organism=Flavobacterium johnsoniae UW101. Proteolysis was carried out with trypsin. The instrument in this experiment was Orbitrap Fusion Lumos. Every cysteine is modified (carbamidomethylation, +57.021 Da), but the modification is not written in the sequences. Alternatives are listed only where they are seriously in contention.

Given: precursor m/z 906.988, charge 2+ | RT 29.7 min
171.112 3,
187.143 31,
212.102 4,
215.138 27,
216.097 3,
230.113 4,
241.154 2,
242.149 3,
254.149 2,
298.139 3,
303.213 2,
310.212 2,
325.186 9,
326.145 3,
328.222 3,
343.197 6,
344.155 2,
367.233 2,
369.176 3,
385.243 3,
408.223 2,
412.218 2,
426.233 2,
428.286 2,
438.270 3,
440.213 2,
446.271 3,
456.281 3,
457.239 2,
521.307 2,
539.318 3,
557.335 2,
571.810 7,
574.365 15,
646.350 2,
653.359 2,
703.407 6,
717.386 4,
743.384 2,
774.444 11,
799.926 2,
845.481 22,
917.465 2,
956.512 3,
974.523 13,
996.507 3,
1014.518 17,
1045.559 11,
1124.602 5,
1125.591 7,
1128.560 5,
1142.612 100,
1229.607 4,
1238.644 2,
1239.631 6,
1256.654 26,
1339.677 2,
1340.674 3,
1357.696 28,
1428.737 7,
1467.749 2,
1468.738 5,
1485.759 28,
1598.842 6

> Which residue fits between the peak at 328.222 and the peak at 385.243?
The match is glycine (G): gap 57.021, residue mass 57.021.

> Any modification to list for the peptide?
No, none.

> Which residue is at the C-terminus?
Lysine, i.e. K.

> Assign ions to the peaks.
171.112: internal IG
187.143: a2+
212.102: internal NP
215.138: b2+
216.097: internal TN
230.113: internal GAT
242.149: internal IGA
298.139: internal PAE
303.213: y2+
310.212: b3-H2O+
328.222: b3+
343.197: internal IGAT
344.155: internal GATN
367.233: b4-H2O+
369.176: internal PAEA
385.243: b4+
428.286: a5+
438.270: b5-H2O+
440.213: internal PAEAA
456.281: b5+
539.318: b6-H2O+
571.810: y11++
574.365: y5+
653.359: b7-H2O+
703.407: y6+
743.384: y15++
774.444: y7+
799.926: y16++
845.481: y8+
956.512: y9-H2O+
974.523: y9+
1045.559: y10+
1124.602: y11-H2O+
1125.591: y11-NH3+
1142.612: y11+
1238.644: y12-H2O+
1256.654: y12+
1340.674: y13-NH3+
1357.696: y13+
1428.737: y14+
1467.749: y15-H2O+
1468.738: y15-NH3+
1485.759: y15+
1598.842: y16+

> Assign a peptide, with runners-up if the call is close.
TLIGATNPAEAAEGTIRK
Probability: 99%